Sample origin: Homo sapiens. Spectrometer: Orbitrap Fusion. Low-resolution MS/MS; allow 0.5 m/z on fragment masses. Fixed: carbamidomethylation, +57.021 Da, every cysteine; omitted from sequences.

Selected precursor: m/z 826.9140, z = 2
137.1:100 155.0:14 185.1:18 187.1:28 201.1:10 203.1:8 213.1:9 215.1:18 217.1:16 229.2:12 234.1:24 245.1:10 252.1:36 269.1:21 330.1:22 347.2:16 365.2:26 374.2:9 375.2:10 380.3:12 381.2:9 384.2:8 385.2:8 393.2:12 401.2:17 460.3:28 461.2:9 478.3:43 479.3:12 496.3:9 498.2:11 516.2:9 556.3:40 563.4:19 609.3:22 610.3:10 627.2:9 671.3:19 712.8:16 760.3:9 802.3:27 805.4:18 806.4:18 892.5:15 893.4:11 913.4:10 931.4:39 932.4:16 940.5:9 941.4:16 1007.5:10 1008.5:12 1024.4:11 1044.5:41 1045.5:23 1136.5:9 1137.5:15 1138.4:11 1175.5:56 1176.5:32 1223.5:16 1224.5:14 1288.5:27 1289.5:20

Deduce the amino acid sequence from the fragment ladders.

Precursor record: m/z 826.9140 | charge 2+ | neutral mass 1651.813 Da.

y series, read from the C-terminus, starting from water plus a proton (19.018):
y 155.0: +136.0 = an unread stretch
y 269.1: +114.1 = N
y 556.3: +287.2 = tentatively M + R, or T + W, order unknown
y 671.3: +115.0 = D
y 802.3: +131.0 = M
y 931.4: +129.1 = E
y 1044.5: +113.1 = L/I
y 1175.5: +131.0 = M
y 1288.5: +113.0 = L/I
Last y ion to whole peptide (MH+): 364.3 = an unread stretch

b ions, from the N-terminus, starting at a proton (1.007):
b2 229.2: +228.2 = tentatively D + L/I, or E + V, or M + P, or N + N, order unknown
b 365.2: +136.0 = an unread stretch
b 478.3: +113.1 = L/I
b 609.3: +131.0 = M

That gives {228.2}{136.0}LMLEMD{287.2}N{136.0}; these steps do not settle the rest. Any L could be I.

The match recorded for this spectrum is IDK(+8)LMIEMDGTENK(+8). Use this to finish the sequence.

Gap 228.2 -> ID (228.111)
Gap 136.0 -> K(+8) (136.109)
Gap 287.2 -> GTE (287.112)
Gap 136.0 -> K(+8) (136.109)
Its calculated mass is 1651.813 Da, and the precursor gives 1651.813.

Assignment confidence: 0.99
Annotation: [(137.1, "y1-H2O"), (1175.5, "y10"), (478.3, "b4"), (1044.5, "y9"), (556.3, "y5"), (931.4, "y8"), (252.1, "y2-NH3"), (1176.5, "y10 isotope"), (460.3, "b4-H2O"), (1288.5, "y11"), (802.3, "y7"), (365.2, "b3"), (1045.5, "y9 isotope"), (609.3, "b5"), (269.1, "y2"), (1289.5, "y11 isotope"), (671.3, "y6"), (712.8, "y12 2+"), (932.4, "y8 isotope"), (347.2, "b3-H2O"), (1137.5, "b10-NH3"), (155.0, "y1"), (479.3, "b4 isotope"), (229.2, "b2"), (1138.4, "b10-NH3 isotope"), (610.3, "b5 isotope"), (201.1, "a2"), (913.4, "y8-H2O"), (1136.5, "b10-H2O")]